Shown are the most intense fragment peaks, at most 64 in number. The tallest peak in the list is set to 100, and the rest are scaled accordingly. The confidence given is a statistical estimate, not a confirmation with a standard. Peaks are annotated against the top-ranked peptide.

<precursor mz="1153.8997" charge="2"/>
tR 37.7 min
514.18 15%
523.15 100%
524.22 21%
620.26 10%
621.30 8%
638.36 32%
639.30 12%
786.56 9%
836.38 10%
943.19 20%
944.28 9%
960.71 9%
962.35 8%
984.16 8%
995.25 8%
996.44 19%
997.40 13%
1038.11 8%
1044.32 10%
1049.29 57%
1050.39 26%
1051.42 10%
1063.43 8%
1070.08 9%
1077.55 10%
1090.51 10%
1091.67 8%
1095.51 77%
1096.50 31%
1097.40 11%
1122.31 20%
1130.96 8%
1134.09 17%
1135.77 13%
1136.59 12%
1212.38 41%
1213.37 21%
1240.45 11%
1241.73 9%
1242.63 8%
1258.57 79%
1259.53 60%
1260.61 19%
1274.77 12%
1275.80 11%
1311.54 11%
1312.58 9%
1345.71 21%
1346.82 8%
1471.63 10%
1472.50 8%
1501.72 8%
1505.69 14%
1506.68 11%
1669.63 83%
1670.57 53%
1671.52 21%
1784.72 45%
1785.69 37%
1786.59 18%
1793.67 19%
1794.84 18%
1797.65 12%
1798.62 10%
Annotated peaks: y4 at 523.15, y7 at 962.35, y8 at 1049.29, y9 at 1212.38, y10 at 1311.54, y11 at 1471.63, y13 at 1669.63, y14 at 1797.65, b5 at 638.36, b7 at 836.38, b8 at 996.44, b9 at 1095.51, b10 at 1258.57, b11 at 1345.71, b12 at 1505.69, b14 at 1784.72, b5-H2O at 620.26, b9-H2O at 1077.55, y4 M+1 at 524.22, b5 M+1 at 639.30, b8 M+1 at 997.40, y8 M+1 at 1050.39, b9 M+1 at 1096.50, y9 M+1 at 1213.37, b10 M+1 at 1259.53, y10 M+1 at 1312.58, b11 M+1 at 1346.82, y11 M+1 at 1472.50, b12 M+1 at 1506.68, y13 M+1 at 1670.57, b14 M+1 at 1785.69, y14 M+1 at 1798.62
Top candidate: TTC[+57.0215]FQPTC[+57.0215]VYSC[+57.0215]C[+47.9847]QPSC[+57.0215]C[+57.0215] (90%)
PTMs: carbamidomethylation on C3, carbamidomethylation on C8, carbamidomethylation on C12, trioxidation on C13, carbamidomethylation on C17 and carbamidomethylation on C18
Elemental formula: C89H135N25O35S6
Precursor mass error: -1.2 ppm
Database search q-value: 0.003
From protein: Keratin-associated protein 9-3 (KRTAP9-3, Q9BYQ3)
Organism: Homo sapiens
Order not fixed by the main ion series: T1-F4, P6-T7, C13-Q14, P15-C18

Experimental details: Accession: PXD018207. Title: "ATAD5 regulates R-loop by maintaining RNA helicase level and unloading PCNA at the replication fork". organism=Homo sapiens. The sample: strain: HEK293T; material: nuclear extract; extract: Strep-Tactin pull-down. Enzyme used for proteolysis: trypsin. Spectra were recorded on Orbitrap Fusion Lumos using CID fragmentation. MS2 resolution: low (0.5 m/z tolerance).